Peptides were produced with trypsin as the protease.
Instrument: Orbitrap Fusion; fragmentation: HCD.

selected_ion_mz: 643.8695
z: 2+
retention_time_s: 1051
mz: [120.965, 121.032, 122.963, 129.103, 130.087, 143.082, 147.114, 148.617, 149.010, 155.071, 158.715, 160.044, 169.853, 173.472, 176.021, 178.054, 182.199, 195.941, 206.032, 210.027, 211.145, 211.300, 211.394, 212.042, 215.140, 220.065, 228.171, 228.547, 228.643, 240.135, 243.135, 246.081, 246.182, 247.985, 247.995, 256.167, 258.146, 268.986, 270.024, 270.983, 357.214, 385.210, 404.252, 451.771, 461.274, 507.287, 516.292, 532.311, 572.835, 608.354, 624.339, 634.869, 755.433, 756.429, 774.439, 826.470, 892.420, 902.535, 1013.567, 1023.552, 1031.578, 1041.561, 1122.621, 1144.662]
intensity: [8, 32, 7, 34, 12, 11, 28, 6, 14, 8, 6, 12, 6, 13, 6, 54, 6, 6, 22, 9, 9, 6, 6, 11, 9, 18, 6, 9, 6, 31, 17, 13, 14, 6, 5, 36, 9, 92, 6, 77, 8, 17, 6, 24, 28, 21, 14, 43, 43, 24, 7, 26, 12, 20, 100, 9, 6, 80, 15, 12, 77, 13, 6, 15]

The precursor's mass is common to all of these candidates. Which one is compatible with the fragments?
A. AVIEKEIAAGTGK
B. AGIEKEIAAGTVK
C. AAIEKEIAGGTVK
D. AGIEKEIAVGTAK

Answer: C

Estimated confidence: firm, 99%
Annotation: y1-H2O = 129.103 | y1-NH3 = 130.087 | b2 = 143.082 | y1 = 147.114 | internal-IE-CO = 215.140 | a3 = 228.171 | internal-IE = 243.135 | y2 = 246.182 | b3 = 256.167 | y6-NH3 2+ = 258.146 | a4 = 357.214 | b4 = 385.210 | y4 = 404.252 | y9 2+ = 451.771 | y5 = 461.274 | y10-H2O 2+ = 507.287 | y10 2+ = 516.292 | y6 = 532.311 | y11 2+ = 572.835 | y12 2+ = 608.354 | b6-H2O = 624.339 | p-H2O 2+ = 634.869 | b7 = 755.433 | y8-H2O = 756.429 | y8 = 774.439 | b8 = 826.470 | y9 = 902.535 | y10-H2O = 1013.567 | b11-H2O = 1023.552 | y10 = 1031.578 | b11 = 1041.561 | b12-H2O = 1122.621 | y11 = 1144.662